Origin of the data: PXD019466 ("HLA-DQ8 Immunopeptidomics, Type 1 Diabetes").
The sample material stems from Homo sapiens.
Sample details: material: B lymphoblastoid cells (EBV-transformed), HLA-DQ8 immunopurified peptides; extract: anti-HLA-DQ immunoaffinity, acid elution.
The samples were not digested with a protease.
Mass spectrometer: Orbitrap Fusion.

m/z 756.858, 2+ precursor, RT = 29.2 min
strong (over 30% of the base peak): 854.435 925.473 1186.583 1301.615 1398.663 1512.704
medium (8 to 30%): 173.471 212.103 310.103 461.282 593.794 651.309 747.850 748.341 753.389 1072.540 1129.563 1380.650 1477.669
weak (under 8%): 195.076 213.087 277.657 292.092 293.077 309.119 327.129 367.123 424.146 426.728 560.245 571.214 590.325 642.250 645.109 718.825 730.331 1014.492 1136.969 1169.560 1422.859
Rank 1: NPDGGFATYETKRG (prob. 0.99)
PTMs: none; Molecular formula: C65H97N19O23; Backbone bonds with an ion: 10 of 13; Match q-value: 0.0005; Observed mass: 1511.701 Da
Marked peaks: 195.076: b2-NH3, 212.103: b2, 213.087: int(PD), 309.119: b3-H2O, 310.103: b3-NH3, 327.129: b3, 367.123: b4-NH3, 424.146: b5-NH3, 461.282: y4, 571.214: b6-NH3, 590.325: y5, 593.794: y11++, 642.250: b7-NH3, 651.309: y12++, 747.850: p-H2O++, 748.341: p-NH3++, 753.389: y6, 854.435: y7, 925.473: y8, 1072.540: y9, 1129.563: y10, 1169.560: y11-NH3, 1186.583: y11, 1301.615: y12, 1380.650: y13-H2O, 1398.663: y13, 1512.704: p